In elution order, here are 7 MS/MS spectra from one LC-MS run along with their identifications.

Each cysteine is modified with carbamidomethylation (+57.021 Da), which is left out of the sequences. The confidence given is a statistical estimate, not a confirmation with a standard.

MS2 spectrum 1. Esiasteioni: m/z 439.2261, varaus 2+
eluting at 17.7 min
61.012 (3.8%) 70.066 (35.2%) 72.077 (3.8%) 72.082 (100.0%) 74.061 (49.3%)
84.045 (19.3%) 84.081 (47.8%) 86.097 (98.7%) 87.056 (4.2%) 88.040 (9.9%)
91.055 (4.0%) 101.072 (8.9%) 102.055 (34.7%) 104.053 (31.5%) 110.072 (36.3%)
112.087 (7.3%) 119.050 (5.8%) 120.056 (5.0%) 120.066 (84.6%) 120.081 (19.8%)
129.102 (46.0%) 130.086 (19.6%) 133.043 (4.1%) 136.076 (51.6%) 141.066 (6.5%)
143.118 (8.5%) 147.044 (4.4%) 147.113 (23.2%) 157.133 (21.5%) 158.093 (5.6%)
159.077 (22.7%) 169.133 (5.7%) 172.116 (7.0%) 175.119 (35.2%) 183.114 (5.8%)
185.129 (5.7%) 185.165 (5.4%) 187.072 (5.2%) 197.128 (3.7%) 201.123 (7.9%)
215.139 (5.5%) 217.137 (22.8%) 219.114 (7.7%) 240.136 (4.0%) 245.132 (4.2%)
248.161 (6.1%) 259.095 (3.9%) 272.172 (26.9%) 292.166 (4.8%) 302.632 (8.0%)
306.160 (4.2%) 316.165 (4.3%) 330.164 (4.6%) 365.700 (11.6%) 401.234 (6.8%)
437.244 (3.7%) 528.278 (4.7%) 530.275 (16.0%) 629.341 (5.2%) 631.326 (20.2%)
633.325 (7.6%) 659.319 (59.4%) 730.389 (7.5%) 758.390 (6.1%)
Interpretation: MIREEVT, probable, 85%
Elemental formula: C36H64N10O13S
Theoretical neutral mass: 876.4375 Da
Bond coverage: 5 of 6
Specificity: one end was not made by the enzyme
Order taken from the database: M1-I2
Peak labels: imm V (72.082), imm L/I (86.097), y1 (120.066), b5 (659.319), imm T (74.061), y1-H2O (102.055), imm M (104.053), a2 (217.137), a5 (631.326), imm E-H2O (84.045), b4 (530.275), y2-H2O (201.123), y5 (633.325), a6 (730.389), imm R-NH3 (112.087), b3 (401.234), b6 (758.390), internal IREE (528.278), b5 2+ (330.164), b2 (245.132), internal EE (259.095)

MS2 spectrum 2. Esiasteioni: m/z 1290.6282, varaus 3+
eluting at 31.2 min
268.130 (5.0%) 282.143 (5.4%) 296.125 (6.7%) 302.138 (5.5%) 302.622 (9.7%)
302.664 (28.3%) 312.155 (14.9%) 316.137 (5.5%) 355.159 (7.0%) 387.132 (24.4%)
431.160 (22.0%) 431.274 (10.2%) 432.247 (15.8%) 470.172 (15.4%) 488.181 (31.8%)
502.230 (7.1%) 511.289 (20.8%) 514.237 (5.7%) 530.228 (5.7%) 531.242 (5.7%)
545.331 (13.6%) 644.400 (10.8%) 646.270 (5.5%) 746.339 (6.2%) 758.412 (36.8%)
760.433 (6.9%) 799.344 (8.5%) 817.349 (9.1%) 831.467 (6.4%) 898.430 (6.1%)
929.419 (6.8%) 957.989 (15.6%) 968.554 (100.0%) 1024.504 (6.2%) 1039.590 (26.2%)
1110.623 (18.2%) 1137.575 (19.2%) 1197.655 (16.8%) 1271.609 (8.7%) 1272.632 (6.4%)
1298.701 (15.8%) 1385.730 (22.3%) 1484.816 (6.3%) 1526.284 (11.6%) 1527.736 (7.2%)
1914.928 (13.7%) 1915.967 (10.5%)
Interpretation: EVTPCETPPSTKPEESALPMSDVSTSAAPLPTEQKR selected as M+2, probable, 90%
Elemental formula: C163H267N43O61S2
Theoretical neutral mass: 3866.8554 Da
Bond coverage: 11 of 35
Order taken from the database: E1-T7, P8-L18, P19-D22, P29-L30, P31-E33, Q34-R36
Peak labels: y8 (968.554), y6 (758.412), internal TPCE (488.181), y9 (1039.590), internal PCE (387.132), y13 (1385.730), internal PMSD (431.160), y9-H2O 2+ (511.289), y10 (1110.623), y11 (1197.655), y12 (1298.701), y18 2+ (957.989), b3-H2O (312.155), y18 (1914.928), y29 2+ (1526.284), y3 (431.274), b7 (817.349), b7-H2O (799.344), y14 (1484.816), internal PMSDV (530.228), internal PPS (282.143)

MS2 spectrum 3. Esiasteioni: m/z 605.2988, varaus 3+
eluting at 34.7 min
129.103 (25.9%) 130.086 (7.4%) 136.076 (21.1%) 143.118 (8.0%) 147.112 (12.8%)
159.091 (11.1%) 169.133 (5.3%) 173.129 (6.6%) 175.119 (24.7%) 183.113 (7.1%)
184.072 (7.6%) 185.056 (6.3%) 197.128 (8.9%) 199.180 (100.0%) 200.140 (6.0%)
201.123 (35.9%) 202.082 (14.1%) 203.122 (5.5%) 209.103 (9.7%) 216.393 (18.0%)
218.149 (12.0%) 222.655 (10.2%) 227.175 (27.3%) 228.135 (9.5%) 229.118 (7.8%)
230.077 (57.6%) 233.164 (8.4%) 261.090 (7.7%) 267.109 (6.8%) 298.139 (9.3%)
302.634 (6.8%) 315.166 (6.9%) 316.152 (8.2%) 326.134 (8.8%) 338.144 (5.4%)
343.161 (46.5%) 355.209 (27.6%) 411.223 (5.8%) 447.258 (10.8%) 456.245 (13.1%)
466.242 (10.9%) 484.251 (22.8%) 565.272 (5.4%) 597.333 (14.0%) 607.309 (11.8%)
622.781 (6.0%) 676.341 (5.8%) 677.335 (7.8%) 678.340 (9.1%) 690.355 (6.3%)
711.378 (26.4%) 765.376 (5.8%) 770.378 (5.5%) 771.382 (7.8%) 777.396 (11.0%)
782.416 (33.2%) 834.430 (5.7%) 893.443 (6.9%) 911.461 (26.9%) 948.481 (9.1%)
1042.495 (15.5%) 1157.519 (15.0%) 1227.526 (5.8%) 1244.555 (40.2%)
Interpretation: LLNDISDMEANIEHAK selected as M+1, confident, 99%
Elemental formula: C76H125N21O28S
Theoretical neutral mass: 1811.8724 Da
Bond coverage: 13 of 15
Order taken from the database: N3-D4
Peak labels: a2 (199.180), internal ND (230.077), internal LND (343.161), y11 (1244.555), y2-NH3 (201.123), y7 (782.416), y3 (355.209), b2 (227.175), y8 (911.461), y6 (711.378), y1-H2O (129.103), y4 (484.251), y9 (1042.495), y10 (1157.519), internal ND-CO (202.082), y5 (597.333), b4 (456.245), y1 (147.112), y2 (218.149), y4-H2O (466.242), internal HA (209.103), internal LN (228.135), internal DIS-H2O (298.139), internal DIS (316.152), internal DI (229.118), b7 (771.382), internal ME (261.090), y1-NH3 (130.086), y8-H2O (893.443), internal EH (267.109), y2-H2O (200.140), y11 2+ (622.781), y11-NH3 (1227.526), internal EHA (338.144)

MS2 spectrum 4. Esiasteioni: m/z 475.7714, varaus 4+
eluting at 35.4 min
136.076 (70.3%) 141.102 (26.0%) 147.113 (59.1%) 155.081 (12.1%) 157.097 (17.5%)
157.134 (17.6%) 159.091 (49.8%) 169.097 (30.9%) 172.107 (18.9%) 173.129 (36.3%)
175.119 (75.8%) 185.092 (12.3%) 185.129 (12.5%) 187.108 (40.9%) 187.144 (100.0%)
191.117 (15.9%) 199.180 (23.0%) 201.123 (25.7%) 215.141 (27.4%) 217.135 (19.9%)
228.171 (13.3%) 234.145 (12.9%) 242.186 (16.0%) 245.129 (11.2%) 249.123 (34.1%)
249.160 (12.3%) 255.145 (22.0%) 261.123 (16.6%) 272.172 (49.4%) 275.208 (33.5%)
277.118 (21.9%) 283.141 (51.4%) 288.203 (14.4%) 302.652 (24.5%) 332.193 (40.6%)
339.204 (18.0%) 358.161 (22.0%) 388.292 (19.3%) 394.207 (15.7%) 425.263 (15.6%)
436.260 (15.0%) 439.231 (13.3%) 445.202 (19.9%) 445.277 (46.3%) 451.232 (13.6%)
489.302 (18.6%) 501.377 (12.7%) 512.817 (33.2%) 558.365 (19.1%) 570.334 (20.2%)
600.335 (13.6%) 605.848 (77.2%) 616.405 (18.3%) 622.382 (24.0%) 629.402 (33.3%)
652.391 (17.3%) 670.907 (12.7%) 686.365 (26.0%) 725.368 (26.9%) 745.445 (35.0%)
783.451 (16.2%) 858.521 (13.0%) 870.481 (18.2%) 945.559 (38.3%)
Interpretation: VKPGQPAFESLEDIIKK selected as M+1, probable, 90%
Elemental formula: C87H143N21O26
Theoretical neutral mass: 1898.0513 Da
Bond coverage: 9 of 16
Order taken from the database: V1-K2, P3-E9
Peak labels: y1 (147.113), y8 (945.559), y6 (745.445), y2 (275.208), y3 (388.292), y5 (616.405), b2 (228.171), y7 (858.521), y4 (501.377)

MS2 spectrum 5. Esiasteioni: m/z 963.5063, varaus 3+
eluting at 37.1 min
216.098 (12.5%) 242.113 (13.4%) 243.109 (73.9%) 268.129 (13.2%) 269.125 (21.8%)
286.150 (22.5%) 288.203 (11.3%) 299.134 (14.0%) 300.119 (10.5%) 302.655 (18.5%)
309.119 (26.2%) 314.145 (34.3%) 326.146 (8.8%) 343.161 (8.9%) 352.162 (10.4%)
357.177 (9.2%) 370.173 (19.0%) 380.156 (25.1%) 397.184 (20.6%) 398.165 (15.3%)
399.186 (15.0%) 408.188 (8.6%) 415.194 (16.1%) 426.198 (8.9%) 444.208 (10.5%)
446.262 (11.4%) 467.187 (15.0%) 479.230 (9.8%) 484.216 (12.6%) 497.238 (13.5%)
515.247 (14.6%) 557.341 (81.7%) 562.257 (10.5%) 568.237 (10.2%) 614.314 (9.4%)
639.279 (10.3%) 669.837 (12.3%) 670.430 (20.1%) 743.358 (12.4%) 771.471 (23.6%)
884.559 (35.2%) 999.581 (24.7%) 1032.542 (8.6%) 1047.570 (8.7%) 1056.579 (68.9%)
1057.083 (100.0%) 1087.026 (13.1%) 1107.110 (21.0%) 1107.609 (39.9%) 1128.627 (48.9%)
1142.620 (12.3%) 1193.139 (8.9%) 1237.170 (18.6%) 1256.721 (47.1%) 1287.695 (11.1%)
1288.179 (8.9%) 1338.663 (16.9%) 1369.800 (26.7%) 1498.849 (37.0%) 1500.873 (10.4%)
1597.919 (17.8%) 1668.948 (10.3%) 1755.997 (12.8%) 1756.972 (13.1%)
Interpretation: AGNATSTATPSTASAVEIKEDLTLPTAIR selected as M+2, confident, 99%
Elemental formula: C122H208N34O46
Theoretical neutral mass: 2885.4982 Da
Bond coverage: 20 of 28
Order taken from the database: A1-N3, P10-A13, P25-A27, I28-R29
Peak labels: y20 2+ iso1 (1057.083), y5 (557.341), b3 (243.109), y20 2+ (1056.579), y10 (1128.627), y11 (1256.721), y21 2+ iso1 (1107.609), y13 (1498.849), y8 (884.559), b4 (314.145), y12 (1369.800), y9 (999.581), y7 (771.471), a4 (286.150), y21 2+ (1107.110), b5-H2O (397.184), y6 (670.430), y14 (1597.919), b5 (415.194), b5-NH3 (398.165), internal PSTASA (515.247), y16 (1755.997), b6-H2O (484.216), y22 2+ (1142.620), y2 (288.203), internal PSTAS (444.208), y15 (1668.948), internal ATPS (357.177), y23 2+ (1193.139), y20-H2O 2+ (1047.570)

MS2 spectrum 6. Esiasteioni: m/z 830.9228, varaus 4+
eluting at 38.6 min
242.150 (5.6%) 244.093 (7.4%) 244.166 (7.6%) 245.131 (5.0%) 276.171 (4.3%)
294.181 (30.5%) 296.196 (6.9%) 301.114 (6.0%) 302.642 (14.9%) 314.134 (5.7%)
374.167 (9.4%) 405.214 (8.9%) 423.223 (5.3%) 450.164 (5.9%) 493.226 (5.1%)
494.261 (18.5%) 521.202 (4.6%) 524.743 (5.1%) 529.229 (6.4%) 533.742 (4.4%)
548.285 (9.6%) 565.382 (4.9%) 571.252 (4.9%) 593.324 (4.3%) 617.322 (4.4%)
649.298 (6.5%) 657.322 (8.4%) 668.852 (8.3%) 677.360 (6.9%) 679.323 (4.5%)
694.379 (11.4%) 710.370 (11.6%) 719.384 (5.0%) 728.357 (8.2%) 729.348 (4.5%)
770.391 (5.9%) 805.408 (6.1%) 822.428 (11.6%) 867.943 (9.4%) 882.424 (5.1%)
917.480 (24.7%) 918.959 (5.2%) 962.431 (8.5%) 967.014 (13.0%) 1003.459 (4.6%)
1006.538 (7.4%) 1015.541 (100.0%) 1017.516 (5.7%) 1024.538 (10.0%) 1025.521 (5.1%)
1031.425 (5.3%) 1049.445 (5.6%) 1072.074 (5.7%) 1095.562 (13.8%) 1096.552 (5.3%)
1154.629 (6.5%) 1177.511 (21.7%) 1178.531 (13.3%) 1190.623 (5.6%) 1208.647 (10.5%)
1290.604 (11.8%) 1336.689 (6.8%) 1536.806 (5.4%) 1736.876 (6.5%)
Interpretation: SSSGMAKPTDSQLPVVLRPCSDAIQTVAEFK selected as M+1, confident, 99%
Elemental formula: C142H235N39O48S2
Theoretical neutral mass: 3318.6588 Da
Bond coverage: 17 of 30
Order taken from the database: S1-M5, P8-D10, L17-D22, A23-I24, F30-K31
Peak labels: y18 2+ (1015.541), y2 (294.181), y16 2+ (917.480), b12 (1177.511), y4 (494.261), y17 2+ (967.014), b13 (1290.604), y7 (822.428), y6 (694.379), y15 2+ (867.943), y3-H2O (405.214), b10 (962.431), y9 (1006.538), b3-H2O (244.093), internal PVV (296.196), y18 3+ (677.360), b7 (649.298), y7-NH3 (805.408), b4-H2O (301.114), b5 (450.164), internal PTD (314.134), y19 2+ (1072.074), internal QL (242.150), b11 (1049.445), y11-H2O (1190.623), y3 (423.223), internal PVVLR (565.382), b6 (521.202), y5 (593.324), y2-H2O (276.171)

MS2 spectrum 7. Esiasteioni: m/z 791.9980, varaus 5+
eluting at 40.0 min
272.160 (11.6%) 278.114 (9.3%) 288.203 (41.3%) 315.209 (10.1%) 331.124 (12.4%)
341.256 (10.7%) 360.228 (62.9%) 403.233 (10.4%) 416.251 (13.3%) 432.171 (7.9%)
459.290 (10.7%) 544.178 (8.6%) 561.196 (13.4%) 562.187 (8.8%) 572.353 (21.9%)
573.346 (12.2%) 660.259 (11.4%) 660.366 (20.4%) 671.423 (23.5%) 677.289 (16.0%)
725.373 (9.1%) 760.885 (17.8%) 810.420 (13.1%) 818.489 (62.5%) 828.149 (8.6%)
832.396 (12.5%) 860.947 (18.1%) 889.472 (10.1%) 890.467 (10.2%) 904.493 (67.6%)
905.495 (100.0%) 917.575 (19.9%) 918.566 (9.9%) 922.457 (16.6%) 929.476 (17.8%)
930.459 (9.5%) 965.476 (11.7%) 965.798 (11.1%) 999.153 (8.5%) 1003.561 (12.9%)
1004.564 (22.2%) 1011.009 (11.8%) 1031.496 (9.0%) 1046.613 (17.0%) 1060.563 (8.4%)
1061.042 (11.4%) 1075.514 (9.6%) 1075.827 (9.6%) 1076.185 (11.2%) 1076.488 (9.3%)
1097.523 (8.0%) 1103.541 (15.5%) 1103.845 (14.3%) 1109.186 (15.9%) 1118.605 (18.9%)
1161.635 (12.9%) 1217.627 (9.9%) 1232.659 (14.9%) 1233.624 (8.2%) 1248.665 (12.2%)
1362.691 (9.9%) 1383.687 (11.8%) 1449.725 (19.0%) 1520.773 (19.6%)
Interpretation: FLVVGITDNTESEDWKVYHTVASNSDEVFVRPTAK selected as M+2, confident, 98%
Elemental formula: C177H269N45O58
Theoretical neutral mass: 3952.9483 Da
Bond coverage: 22 of 34
Order taken from the database: F1-V3, G5-I6, D8-N9, S12-D14, W15-V17, E27-V28, P32-K35
Peak labels: b3 (360.228), y7 (818.489), y6 (671.423), y5 (572.353), y14 (1520.773), y13 (1449.725), y16 2+ (860.947), y17 2+ (929.476), y14 2+ (760.885), y9 (1046.613), y24 3+ (922.457), y29 3+ (1109.186), y4 (416.251), y15 2+ (810.420), y10 (1161.635), internal TDN (331.124), y11 (1248.665), y18 2+ (1011.009), y25 3+ (965.476), internal GIT (272.160), b4 (459.290), y12 (1362.691), y21 2+ (1217.627), y28 3+ (1075.514), y13 2+ (725.373), y26 3+ (999.153), b10 (1060.563), internal TDNT (432.171)

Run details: Species of origin: Echinococcus multilocularis. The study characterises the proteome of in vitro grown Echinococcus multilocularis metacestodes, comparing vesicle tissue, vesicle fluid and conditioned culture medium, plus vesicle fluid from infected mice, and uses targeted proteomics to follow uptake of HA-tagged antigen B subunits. Recorded for this sample: material: metacestode vesicle tissue; method: nanoLC C18, Q Exactive, data-dependent label-free. The protease here was trypsin. Peptides were fragmented with HCD.